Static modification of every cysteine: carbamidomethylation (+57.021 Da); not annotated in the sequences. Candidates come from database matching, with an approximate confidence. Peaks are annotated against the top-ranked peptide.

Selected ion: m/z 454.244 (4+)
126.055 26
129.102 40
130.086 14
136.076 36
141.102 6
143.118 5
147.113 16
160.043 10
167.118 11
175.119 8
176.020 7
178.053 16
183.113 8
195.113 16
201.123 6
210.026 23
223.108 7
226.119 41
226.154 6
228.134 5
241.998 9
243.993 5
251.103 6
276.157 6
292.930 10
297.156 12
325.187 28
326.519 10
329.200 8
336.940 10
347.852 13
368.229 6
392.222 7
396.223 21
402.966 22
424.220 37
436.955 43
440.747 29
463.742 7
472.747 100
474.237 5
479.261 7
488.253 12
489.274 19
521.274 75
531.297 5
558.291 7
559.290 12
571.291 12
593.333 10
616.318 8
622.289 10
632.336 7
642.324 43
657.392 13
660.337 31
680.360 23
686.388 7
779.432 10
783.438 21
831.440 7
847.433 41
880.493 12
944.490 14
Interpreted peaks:
147.113	y1 +K
622.289	y5
847.433	y7 +PK
424.220	y7++
944.490	y8 +P
472.747	y8++
521.274	y9++ +P
347.852	y9+++
297.156	b3 +APQ
396.223	b4 +V
559.290	b5 +Y
660.337	b6 +T
129.102	y1-H2O
130.086	y1-NH3
201.123	y2-NH3
558.291	y5-CH4SO
686.388	y6-CH4SO
783.438	y7-CH4SO
392.222	y7-CH4SO++
880.493	y8-CH4SO
440.747	y8-CH4SO++
463.742	y8-H2O++
489.274	y9-CH4SO++
642.324	b6-H2O
141.102	a2
368.229	a4
531.297	a5
167.118	internal PP-CO
195.113	internal PP
226.119	internal PQ
226.154	internal PK
228.134	internal QV
325.187	internal PQV
488.253	internal PQVY
136.076	imm. Y
Matches:
* APQVYTIPPPKEQM(ox)AK (secure, 99%)
PTMs: oxidation on M14; Formula: C82H132N20O24S; Explained intensity: 69%; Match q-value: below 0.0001; Observed mass: 1812.947 Da; Residues whose order the peaks leave open: A1-Q3, P10-K11, E12-A15

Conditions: Organism(s): Arabidopsis thaliana. The peptides come from proteins digested with trypsin.